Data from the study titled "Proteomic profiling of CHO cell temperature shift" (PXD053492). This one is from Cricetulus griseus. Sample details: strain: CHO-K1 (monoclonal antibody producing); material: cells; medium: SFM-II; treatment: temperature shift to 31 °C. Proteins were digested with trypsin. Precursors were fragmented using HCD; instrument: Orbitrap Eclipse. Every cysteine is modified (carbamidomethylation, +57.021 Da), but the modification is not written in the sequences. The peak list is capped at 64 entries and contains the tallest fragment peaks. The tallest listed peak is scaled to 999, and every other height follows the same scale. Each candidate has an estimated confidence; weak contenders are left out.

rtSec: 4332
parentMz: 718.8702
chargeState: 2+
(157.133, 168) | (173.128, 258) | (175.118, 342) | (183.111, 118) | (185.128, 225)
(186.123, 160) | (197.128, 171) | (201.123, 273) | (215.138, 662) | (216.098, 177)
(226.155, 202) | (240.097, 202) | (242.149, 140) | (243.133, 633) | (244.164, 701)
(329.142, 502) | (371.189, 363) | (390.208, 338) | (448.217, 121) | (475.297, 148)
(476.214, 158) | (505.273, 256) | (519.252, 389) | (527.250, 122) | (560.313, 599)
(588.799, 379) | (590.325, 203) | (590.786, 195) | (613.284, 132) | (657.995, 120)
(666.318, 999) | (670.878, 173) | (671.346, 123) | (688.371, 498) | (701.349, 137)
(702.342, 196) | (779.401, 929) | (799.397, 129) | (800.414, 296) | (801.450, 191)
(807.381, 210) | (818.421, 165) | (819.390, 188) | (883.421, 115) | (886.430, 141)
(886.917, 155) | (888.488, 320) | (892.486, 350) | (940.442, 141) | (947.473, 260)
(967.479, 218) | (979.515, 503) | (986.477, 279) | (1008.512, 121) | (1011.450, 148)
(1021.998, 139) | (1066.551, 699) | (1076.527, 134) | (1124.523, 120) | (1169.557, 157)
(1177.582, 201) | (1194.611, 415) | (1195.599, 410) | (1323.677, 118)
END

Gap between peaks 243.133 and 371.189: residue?
The gap is 128.056, which matches glutamine (Q), residue mass 128.059.

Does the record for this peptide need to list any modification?
No, there is none to report.

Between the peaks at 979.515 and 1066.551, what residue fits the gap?
The residue matching the gap of 87.036 is serine (S), residue mass 87.032.

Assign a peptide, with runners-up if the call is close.
#1 IEQSSLLFEQSR - 0.99

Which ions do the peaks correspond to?
175.118: y(1); 215.138: a(2); 216.098: internal QS; 243.133: b(2); 371.189: b(3); 390.208: y(3); 519.252: y(4); 527.250: b(5)-H2O; 588.799: y(10)-H2O^2; 666.318: y(5); 779.401: y(6); 892.486: y(7); 979.515: y(8); 1066.551: y(9); 1177.582: y(10)-NH3; 1194.611: y(10)
Probably co-isolated: VTQLDPKEEEVSLQGINTR, 3+, precursor 719.38. Ions: 201.123: b(2); 560.313: y(5); 688.371: y(6); 801.450: y(7); 888.488: y(8); 1169.557: b(10)